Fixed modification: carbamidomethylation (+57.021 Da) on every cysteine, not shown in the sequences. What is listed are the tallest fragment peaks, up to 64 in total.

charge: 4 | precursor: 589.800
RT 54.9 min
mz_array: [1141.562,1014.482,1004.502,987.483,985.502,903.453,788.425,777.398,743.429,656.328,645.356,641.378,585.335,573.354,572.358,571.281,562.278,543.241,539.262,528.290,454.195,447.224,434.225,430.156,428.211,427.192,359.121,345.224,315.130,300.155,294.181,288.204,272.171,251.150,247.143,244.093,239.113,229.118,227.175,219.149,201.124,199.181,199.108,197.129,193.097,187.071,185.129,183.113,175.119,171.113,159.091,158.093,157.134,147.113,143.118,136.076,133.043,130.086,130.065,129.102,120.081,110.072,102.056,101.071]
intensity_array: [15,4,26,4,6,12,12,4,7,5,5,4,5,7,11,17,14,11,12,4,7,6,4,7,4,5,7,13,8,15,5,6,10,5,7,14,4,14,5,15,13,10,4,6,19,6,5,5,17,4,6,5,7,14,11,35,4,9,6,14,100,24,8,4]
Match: LDAGDALFVEAIHTDTDNLGIR
How sure: 99%
Other contenders: none
Mods: none
Elemental formula: C102H162N28O36
Monoisotopic mass: 2355.1707 Da
Share of listed intensity explained: 66%
Cleavages seen: 13 of 21
Measured neutral mass: 2355.171 Da
Order taken from the database: L1-D2, G4-A6, V9-I12, T16-D17, N18-L19
What each peak is: 102.056 is Imm-E, 110.072 is Imm-H, 120.081 is Imm-F, 143.118 is int. LG-28, 157.134 is int. AL-28, 158.093 is y1-17, 171.113 is int. LG, 175.119 is y1, 185.129 is int. AL, 187.071 is int. DA, 201.124 is a2, 219.149 is int. FV-28, 229.118 is b2, 239.113 is int. HT, 244.093 is int. DAG, 247.143 is int. FV, 251.150 is int. IH, 288.204 is y2, 300.155 is b3, 315.130 is int. AGDA, 345.224 is y3, 359.121 is int. DAGD, 447.224 is int. DALF, 454.195 is b5-18, 543.241 is b6, 562.278 is y10-18(2+), 571.281 is y10(2+), 572.358 is y5, 656.328 is b7, 777.398 is y14(2+), 788.425 is y7, 903.453 is y8, 987.483 is y9-17, 1004.502 is y9, 1141.562 is y10

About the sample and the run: Source species: Homo sapiens. Protease used: trypsin. Fragment ions were generated by HCD.